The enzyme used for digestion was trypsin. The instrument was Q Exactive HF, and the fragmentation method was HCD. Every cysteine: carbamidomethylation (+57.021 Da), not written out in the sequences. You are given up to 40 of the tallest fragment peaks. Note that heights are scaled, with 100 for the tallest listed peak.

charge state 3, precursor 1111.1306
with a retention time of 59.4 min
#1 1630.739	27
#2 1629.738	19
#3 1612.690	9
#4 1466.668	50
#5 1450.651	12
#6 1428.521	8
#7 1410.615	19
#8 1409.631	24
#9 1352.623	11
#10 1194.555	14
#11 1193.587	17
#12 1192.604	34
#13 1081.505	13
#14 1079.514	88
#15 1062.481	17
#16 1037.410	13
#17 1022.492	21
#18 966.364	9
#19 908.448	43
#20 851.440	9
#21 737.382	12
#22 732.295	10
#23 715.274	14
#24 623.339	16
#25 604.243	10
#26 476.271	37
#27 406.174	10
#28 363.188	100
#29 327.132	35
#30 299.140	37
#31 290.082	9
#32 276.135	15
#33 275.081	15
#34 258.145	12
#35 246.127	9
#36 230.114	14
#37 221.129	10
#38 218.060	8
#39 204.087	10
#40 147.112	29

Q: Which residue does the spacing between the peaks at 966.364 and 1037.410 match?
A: The residue mass of alanine (A) is 71.037, which matches the gap of 71.046.

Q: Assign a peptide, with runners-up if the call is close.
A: YYYNGASM(+15.99)ACETFQYGGCLGNGNNFISEK
Certainty: 0.99

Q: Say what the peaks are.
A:
ion	m/z
y1	147.11
internal-GC	218.06
y2-H2O	258.15
internal-GGC	275.08
internal-FQ	276.14
internal-CE	290.08
a2	299.14
b2	327.13
y3	363.19
internal-YNGA	406.17
y4	476.27
b4	604.24
y5	623.34
b6-NH3	715.27
b6	732.30
y6	737.38
y7	851.44
y8	908.45
b8	966.36
y9	1022.49
b9	1037.41
y10-NH3	1062.48
y10	1079.51
y11	1192.60
y12	1352.62
y13	1409.63
y14	1466.67
y15-NH3	1612.69
y15	1629.74
y15 isotope	1630.74